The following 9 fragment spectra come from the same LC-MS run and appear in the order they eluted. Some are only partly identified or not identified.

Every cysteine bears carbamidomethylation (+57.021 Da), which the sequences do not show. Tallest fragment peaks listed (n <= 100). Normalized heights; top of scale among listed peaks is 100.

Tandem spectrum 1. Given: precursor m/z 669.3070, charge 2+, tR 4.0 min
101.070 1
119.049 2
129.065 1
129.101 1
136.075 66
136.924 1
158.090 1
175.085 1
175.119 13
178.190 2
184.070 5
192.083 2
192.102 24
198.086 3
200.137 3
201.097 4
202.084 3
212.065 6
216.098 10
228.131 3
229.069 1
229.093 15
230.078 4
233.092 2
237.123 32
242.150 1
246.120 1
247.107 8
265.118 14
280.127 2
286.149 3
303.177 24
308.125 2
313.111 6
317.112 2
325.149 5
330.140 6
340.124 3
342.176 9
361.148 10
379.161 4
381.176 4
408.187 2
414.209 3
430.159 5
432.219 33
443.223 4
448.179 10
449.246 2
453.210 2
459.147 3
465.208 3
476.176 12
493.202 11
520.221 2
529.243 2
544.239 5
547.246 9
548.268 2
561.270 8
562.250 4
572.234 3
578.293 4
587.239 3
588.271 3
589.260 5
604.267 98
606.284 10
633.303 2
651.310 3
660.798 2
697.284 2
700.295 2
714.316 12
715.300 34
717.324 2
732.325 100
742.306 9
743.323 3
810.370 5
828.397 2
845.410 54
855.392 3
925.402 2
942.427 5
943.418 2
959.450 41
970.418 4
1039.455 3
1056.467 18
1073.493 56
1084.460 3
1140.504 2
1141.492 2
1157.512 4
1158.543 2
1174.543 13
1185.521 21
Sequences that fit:
#1 YTNNLQGDEQR	very strong
Fragment matches:
mz,ion
732.325,y6
604.267,y5
136.075,imm(Y)
1073.493,y9
845.410,y7
959.450,y8
715.300,y6-NH3
432.219,y3
237.123,a2
303.177,y2
1056.467,y9-NH3
229.093,int(NN)
265.118,b2
175.119,y1
1174.543,y10
476.176,b4-NH3
714.316,y6-H2O
493.202,b4
606.284,b5
216.098,int(TN)
361.148,b3-H2O
547.246,y4
342.176,int(NNL)
247.107,b2-H2O
330.140,int(TNN)
942.427,y8-NH3
589.260,b5-NH3
430.159,int(QGDE)
379.161,b3
201.097,int(NN-CO)
1157.512,y10-NH3
443.223,int(TNNL)
578.293,a5
414.209,y3-H2O
465.208,a4
286.149,y2-NH3
588.271,b5-H2O
587.239,y5-NH3
198.086,int(TN-H2O)
717.324,b6-NH3
660.798,precursor-NH3++
242.150,int(LQ)
101.070,imm(Q)
158.090,y1-NH3

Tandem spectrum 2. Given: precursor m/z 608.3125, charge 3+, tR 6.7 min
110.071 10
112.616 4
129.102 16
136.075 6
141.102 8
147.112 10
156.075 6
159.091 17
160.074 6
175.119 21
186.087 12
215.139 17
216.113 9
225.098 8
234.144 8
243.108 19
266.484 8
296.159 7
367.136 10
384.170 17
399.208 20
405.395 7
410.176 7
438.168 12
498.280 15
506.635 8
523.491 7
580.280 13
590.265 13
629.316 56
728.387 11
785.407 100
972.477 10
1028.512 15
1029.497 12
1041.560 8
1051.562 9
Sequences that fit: unassigned

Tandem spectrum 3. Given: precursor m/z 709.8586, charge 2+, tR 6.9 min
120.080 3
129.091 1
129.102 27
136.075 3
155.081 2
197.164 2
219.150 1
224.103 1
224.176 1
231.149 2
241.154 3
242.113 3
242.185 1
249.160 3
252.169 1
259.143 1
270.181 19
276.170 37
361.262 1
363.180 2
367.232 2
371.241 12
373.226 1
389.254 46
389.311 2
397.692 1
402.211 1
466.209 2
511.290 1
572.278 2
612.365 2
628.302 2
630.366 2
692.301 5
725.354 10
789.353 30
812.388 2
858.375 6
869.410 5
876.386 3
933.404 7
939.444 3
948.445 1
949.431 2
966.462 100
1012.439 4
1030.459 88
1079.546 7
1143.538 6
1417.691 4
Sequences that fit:
#1 FKIPGSPPESM[+15.9949]GR	very strong
Fragment matches:
mz,ion
966.462,y10-CH4SO
1030.459,y10
389.254,b3
276.170,b2
789.353,y7
371.241,b3-H2O
725.354,y7-CH4SO
1079.546,y11-CH4SO
933.404,y9
1143.538,y11
858.375,y8-H2O
869.410,y9-CH4SO
692.301,y6
242.113,int(PGS)
120.080,imm(F)
876.386,y8
628.302,y6-CH4SO
155.081,int(PG)
630.366,b6
572.278,y11++
812.388,y8-CH4SO
466.209,y4
361.262,a3
242.185,int(KI)
224.103,int(PGS-H2O)
402.211,y4-CH4SO
259.143,b2-NH3

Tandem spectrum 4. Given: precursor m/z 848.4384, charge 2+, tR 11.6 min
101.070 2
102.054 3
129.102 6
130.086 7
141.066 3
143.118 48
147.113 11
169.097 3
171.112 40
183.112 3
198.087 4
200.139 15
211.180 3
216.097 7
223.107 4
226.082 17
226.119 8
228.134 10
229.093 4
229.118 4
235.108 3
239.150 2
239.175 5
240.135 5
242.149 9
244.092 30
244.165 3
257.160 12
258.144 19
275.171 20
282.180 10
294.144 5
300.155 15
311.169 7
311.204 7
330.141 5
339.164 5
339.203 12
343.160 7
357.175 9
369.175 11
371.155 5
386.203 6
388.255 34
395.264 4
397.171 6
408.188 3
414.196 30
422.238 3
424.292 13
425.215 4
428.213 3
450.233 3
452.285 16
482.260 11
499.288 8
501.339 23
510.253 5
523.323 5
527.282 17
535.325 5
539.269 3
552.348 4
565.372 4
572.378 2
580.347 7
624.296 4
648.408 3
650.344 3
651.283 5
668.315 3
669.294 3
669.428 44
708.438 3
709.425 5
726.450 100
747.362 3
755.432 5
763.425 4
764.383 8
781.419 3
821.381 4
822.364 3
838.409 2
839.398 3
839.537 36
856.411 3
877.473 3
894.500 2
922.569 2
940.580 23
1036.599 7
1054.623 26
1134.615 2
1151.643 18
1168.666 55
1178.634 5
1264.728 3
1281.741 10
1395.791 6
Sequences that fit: none found
Part of the spectrum fits: AVENINNTLGPALLQK/2 at m/z 847.98, with y1 147.113, b2 171.112, y2 275.171, b3 300.155, y3 388.255, b4 414.196, y4 501.339, b5 527.282, y5 572.378, y6 669.428, y7 726.450, y8 839.537, b8 856.411, y9 940.580, y10 1054.623, y11 1168.666, y13 1395.791

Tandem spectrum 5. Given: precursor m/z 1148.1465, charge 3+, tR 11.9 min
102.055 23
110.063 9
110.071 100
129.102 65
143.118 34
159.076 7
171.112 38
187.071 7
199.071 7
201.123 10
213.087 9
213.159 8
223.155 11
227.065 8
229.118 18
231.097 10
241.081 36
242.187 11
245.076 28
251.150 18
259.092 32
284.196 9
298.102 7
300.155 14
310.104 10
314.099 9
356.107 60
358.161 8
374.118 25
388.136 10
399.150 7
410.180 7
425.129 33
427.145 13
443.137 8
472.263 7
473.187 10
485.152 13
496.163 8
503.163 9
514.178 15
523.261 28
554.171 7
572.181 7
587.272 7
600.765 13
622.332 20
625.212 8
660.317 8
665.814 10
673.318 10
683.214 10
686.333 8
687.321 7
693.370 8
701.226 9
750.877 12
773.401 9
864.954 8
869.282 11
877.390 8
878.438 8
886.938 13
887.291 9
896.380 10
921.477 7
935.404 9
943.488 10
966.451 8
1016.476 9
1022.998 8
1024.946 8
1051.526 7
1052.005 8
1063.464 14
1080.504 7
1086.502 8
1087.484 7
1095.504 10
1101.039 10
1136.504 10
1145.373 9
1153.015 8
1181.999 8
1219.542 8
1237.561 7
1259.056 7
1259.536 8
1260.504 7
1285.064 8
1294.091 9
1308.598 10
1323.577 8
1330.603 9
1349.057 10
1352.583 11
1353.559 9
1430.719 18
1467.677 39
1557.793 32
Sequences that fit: unknown

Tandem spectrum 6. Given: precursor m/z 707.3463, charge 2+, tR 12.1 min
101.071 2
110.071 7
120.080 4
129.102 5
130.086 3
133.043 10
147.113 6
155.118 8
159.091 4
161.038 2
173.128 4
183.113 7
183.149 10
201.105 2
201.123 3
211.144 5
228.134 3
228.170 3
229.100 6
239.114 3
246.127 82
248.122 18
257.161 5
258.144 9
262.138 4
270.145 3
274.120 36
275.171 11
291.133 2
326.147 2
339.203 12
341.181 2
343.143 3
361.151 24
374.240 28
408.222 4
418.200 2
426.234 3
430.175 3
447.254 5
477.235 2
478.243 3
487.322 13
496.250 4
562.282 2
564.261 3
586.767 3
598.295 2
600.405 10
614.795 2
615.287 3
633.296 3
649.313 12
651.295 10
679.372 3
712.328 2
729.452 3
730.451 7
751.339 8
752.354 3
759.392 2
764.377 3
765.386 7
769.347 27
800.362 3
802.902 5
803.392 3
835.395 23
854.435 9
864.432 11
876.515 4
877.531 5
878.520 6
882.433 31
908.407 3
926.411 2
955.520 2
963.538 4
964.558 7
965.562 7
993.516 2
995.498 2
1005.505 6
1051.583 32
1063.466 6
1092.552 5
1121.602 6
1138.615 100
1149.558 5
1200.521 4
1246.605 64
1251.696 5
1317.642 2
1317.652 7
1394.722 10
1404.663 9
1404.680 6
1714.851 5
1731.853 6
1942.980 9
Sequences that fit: no confident match

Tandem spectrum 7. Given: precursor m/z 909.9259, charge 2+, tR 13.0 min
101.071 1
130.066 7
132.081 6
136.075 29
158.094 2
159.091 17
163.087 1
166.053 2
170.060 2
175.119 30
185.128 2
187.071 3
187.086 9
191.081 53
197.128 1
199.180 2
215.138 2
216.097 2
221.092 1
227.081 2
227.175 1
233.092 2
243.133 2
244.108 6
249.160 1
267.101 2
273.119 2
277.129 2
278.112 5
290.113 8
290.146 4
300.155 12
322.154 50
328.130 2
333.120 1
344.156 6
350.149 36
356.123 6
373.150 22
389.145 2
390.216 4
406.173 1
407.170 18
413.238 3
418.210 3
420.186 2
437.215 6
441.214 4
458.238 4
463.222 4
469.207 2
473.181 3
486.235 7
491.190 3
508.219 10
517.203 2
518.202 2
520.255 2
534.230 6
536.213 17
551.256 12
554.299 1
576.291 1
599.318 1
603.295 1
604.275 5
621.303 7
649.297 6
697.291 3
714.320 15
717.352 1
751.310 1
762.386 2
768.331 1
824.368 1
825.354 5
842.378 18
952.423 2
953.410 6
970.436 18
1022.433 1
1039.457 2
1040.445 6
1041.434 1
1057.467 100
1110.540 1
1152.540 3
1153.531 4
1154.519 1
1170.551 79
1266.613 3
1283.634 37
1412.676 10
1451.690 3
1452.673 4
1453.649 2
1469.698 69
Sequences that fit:
#1 YWGEIISQQYNFDR	very strong
Fragment matches:
mz,ion
1057.467,y8
1170.551,y9
1469.698,y12
322.154,a2
1283.634,y10
350.149,b2
175.119,y1
136.075,imm(Y)
373.150,int(WGE)
407.170,b3
842.378,y6
970.436,y7
159.091,imm(W)
536.213,b4
714.320,y5
551.256,y4
300.155,int(GEI)
508.219,a4
1412.676,y11
621.303,a5
486.235,int(WGEI)
953.410,y7-NH3
244.108,int(WG)
1040.445,y8-NH3
534.230,y4-NH3
649.297,b5
344.156,int(SQQ)
437.215,y3
825.354,y6-NH3
278.112,int(YN)
1153.531,y9-NH3
1452.673,y12-NH3
290.146,y2
413.238,int(GEII)
187.071,int(GE)
697.291,y5-NH3
1152.540,y9-H2O
1451.690,y12-H2O
1266.613,y10-NH3
420.186,y3-NH3
216.097,int(SQ)
1039.457,y8-H2O
243.133,int(EI)
952.423,y7-H2O
199.180,int(II-CO)
518.202,b4-H2O
762.386,b6
158.094,y1-NH3
273.119,y2-NH3
215.138,int(EI-CO)
227.175,int(II)
824.368,y6-H2O
406.173,int(QYN)
101.071,imm(Q)

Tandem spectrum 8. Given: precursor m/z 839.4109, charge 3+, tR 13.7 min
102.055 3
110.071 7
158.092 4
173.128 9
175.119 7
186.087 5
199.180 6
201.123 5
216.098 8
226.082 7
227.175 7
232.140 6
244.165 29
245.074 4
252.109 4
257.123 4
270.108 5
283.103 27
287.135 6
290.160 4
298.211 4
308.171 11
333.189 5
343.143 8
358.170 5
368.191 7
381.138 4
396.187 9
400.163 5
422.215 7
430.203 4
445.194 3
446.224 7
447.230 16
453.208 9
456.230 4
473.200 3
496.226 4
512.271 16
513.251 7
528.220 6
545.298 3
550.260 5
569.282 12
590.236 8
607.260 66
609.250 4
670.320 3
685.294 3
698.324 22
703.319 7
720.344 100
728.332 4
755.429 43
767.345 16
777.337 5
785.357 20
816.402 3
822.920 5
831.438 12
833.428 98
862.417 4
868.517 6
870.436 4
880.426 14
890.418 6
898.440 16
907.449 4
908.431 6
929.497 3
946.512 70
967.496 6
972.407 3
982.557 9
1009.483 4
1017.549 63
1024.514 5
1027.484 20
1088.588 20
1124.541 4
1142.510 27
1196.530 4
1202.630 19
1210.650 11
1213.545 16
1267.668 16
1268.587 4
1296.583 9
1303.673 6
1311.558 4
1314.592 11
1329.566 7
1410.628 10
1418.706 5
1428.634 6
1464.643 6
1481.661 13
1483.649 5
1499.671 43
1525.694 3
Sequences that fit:
#1 GIHNFESIEDATNAALLLCNTGR	very strong
Fragment matches:
mz,ion
720.344,y6
833.428,y7
946.512,y8
607.260,y5
1017.549,y9
1499.671,b14
1142.510,b10
698.324,b6
1088.588,y10
1027.484,b9
785.357,b7
1202.630,y11
447.230,y4
767.345,b7-H2O
898.440,b8
1213.545,b11
880.426,b8-H2O
1481.661,b14-H2O
569.282,b5
308.171,b3
1314.592,b12
1410.628,b13-H2O
1296.583,b12-H2O
173.128,int(SI-CO)
216.098,int(TN)
590.236,y5-NH3
227.175,int(LL)
422.215,b4
110.071,imm(H)
175.119,y1
703.319,y6-NH3
199.180,int(LL-CO)
1428.634,b13
287.135,int(ATN)
232.140,y2
1303.673,y12
528.220,int(HNFE)
201.123,int(SI)
186.087,int(NA)
358.170,int(ATNA)
333.189,y3
245.074,int(ED)
298.211,int(ALL)
1196.530,b11-NH3
252.109,int(HN)
257.123,int(NAA)
158.092,y1-NH3
290.160,b3-H2O
430.203,y4-NH3
102.055,imm(E)
816.402,y7-NH3
445.194,int(SIED)

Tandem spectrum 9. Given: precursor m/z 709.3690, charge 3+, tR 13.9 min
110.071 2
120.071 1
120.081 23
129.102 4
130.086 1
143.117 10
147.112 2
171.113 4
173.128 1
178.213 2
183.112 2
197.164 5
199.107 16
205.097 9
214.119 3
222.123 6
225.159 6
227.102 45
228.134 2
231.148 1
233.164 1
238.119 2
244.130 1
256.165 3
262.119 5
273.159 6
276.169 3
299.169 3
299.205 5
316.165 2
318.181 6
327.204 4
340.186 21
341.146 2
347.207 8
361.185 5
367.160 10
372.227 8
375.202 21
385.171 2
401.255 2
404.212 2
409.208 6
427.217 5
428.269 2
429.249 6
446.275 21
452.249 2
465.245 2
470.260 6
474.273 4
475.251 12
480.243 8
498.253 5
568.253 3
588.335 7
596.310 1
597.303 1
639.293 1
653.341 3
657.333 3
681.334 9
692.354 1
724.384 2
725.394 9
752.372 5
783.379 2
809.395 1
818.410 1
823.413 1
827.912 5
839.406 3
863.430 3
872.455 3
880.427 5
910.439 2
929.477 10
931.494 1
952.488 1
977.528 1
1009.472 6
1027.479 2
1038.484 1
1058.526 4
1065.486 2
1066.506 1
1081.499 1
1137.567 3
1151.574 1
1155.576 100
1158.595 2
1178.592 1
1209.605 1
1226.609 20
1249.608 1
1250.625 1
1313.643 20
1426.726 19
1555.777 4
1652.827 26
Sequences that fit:
#1 GLFGVPELSAPEGFHIAQEK	very strong
Fragment matches:
mz,ion
1155.576,y10
227.102,int(PE)
1652.827,y15
120.081,imm(F)
446.275,a5
375.202,b4
340.186,int(PEL)
1313.643,y12
1226.609,y11
1426.726,y13
199.107,int(PE-CO)
475.251,y4
929.477,y8
143.117,a2
681.334,int(PEGFHI)
725.394,y6
205.097,int(FG)
347.207,a4
588.335,y5
318.181,b3
498.253,int(PELSA)
427.217,int(PELS)
1555.777,y14
1058.526,y9
171.113,b2
129.102,y1-H2O
474.273,b5
657.333,y12++
568.253,int(PEGFH)
1137.567,y10-H2O
872.455,y7
385.171,int(SAPE)
404.212,y3
465.245,y8++
147.112,y1
110.071,imm(H)
818.410,y15-NH3++
130.086,y1-NH3

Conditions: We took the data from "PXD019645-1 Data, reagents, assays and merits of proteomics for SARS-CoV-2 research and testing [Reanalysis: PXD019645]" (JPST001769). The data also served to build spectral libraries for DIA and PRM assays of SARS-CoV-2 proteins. Cleaved with trypsin. Instrument for these spectra: Orbitrap Fusion Lumos.